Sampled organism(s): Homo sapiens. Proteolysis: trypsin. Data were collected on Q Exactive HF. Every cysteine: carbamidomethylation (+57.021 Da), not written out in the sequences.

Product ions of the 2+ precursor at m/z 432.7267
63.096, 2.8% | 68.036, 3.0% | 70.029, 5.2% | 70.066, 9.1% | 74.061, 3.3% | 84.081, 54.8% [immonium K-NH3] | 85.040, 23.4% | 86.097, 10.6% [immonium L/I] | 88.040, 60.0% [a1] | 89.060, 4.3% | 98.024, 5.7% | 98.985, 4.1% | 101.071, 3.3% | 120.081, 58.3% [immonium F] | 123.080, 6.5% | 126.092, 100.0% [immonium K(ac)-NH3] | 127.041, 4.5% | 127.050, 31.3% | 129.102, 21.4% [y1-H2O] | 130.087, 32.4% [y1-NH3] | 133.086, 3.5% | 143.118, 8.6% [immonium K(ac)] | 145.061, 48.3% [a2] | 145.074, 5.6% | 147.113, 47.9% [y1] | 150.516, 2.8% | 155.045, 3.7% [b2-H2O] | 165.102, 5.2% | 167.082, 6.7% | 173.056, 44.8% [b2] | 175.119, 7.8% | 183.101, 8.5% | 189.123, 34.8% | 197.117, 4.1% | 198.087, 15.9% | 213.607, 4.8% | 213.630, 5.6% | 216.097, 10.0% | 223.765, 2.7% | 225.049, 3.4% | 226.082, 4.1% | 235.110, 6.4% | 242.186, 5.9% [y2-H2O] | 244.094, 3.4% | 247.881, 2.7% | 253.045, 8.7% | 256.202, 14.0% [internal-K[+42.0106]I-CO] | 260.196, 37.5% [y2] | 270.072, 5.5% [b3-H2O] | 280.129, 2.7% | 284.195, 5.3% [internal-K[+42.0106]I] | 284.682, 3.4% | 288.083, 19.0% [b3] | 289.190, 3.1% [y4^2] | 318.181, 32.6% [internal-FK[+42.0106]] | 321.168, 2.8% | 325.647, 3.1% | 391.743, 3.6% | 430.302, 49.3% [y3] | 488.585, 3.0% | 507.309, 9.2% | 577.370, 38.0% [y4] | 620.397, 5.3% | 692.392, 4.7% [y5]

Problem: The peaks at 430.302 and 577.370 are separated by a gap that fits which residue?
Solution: The difference is 147.068, which corresponds to phenylalanine (F), residue mass 147.068.

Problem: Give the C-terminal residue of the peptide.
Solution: Lysine, symbol K.

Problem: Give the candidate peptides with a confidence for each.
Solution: {"DGDFK[+42.0106]IK": "99%"}

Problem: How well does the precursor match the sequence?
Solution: 0.0 ppm, based on a calculated m/z of 432.7267.

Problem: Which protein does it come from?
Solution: Galectin-1 (LGALS1, P09382), residues 124 to 130.

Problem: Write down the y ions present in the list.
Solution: y1, y2, y3, y4 and y5.